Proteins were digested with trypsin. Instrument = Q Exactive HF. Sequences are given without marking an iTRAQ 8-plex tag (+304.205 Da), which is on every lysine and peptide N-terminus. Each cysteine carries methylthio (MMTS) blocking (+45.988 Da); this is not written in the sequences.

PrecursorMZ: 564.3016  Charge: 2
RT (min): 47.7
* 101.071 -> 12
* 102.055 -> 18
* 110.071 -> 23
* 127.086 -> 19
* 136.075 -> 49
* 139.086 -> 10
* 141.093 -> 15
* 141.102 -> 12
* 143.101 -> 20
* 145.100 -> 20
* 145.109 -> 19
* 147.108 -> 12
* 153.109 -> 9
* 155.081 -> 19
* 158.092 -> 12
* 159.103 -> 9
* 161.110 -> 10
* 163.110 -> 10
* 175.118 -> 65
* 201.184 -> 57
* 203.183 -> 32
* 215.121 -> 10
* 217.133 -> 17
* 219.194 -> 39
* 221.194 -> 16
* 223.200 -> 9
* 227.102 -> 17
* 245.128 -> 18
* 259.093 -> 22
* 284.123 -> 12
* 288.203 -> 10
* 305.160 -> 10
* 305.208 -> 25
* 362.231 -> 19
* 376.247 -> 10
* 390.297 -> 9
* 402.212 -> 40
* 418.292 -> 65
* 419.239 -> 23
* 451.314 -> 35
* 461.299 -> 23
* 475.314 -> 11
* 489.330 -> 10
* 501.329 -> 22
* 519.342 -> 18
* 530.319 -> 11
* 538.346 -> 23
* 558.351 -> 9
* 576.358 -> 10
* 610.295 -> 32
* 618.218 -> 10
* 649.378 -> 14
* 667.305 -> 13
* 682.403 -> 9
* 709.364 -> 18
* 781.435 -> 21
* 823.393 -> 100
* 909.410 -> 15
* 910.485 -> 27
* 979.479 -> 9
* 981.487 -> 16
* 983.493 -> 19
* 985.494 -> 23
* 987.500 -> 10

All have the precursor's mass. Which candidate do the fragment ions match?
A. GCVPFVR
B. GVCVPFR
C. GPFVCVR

Option: B; peptide: GVCVPFR. Counting the matched b and y ions gives 3 for A, 7 for B and 2 for C.

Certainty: 0.98
Fragment ions: {"158.092": "y1-17", "175.118": "y1", "305.160": "y2-17", "362.231": "b1", "402.212": "y3-17", "419.239": "y3", "461.299": "b2", "610.295": "b3", "667.305": "y5", "709.364": "b4"}